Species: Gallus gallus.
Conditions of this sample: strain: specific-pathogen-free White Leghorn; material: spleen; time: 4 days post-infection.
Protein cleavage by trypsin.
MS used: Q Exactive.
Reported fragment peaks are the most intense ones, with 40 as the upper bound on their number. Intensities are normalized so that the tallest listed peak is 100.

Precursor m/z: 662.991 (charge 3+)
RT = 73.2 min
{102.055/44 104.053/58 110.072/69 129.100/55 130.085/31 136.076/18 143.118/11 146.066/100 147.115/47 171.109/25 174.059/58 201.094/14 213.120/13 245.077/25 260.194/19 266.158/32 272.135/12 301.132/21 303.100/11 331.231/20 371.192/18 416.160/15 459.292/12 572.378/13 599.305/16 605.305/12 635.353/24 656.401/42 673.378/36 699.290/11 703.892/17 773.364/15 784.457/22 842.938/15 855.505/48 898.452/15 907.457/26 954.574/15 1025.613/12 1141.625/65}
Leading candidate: [Acetyl]-MEDYHKPDQQTLQALK
Probability correct: 0.99
Other contenders: n/a
Matched intensity: 70%; Cleavages seen: 10 of 15; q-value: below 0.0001; Protein match: Transketolase (TKT, F1P1A5); Residues: 1-16; Measured neutral mass: 1985.951 Da; Order taken from the database: D3-Y4, P7-T11
Fragment matches: imm. E (102.055); imm. M (104.053); imm. H (110.072); y1-NH3 (130.085); imm. Y (136.076); a1 (146.066); y1 (147.115); b1 (174.059); internal ED (245.077); y2 (260.194); internal YH (301.132); b2 (303.100); y3 (331.231); y4 (459.292); y5 (572.378); y15+++ (605.305); y11++ (635.353); y6-NH3 (656.401); b11-H2O++ (699.290); y12++ (703.892); y7-NH3 (784.457); y14++ (842.938); y15-H2O++ (898.452); y15++ (907.457); y10 (1141.625)